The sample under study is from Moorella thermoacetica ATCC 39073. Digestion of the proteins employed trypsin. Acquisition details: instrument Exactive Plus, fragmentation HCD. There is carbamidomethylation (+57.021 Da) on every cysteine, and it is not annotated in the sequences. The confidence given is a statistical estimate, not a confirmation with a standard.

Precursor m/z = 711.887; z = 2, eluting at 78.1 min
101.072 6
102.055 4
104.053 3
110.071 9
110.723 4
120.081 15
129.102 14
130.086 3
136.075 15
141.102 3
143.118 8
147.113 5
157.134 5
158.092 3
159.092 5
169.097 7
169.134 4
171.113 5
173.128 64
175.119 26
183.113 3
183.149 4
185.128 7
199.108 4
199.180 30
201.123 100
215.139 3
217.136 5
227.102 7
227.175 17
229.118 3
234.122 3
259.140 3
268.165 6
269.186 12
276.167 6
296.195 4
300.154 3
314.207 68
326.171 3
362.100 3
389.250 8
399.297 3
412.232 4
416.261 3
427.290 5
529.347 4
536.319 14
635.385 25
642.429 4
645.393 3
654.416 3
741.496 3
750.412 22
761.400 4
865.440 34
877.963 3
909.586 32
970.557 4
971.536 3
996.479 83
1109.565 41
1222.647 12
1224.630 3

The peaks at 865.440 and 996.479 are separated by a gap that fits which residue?
The spacing of 131.039 matches methionine (M), whose residue mass is 131.040.

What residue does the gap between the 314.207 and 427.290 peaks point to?
Gap of 113.083 observed, consistent with residue mass 113.084 for leucine or isoleucine (L/I).

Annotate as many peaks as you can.
104.053 imm M, 120.081 imm F, 158.092 y1-17, 173.128 a2, 175.119 y1, 183.113 b2-18, 199.180 internal LL-28, 201.123 b2, 215.139 internal LT, 227.175 internal LL, 259.140 y2-17, 276.167 y2, 296.195 b3-18, 314.207 b3, 362.100 internal MDD, 389.250 y3, 399.297 a4, 427.290 b4, 536.319 y4, 635.385 y5, 750.412 y6, 865.440 y7, 996.479 y8, 1109.565 y9, 1222.647 y10

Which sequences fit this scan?
SLLIMDDVFLTR
P(correct): 99%

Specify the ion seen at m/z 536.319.
m/z 536.319 is labelled y4, which refers to the last 4 residues (FLTR), charge 1+.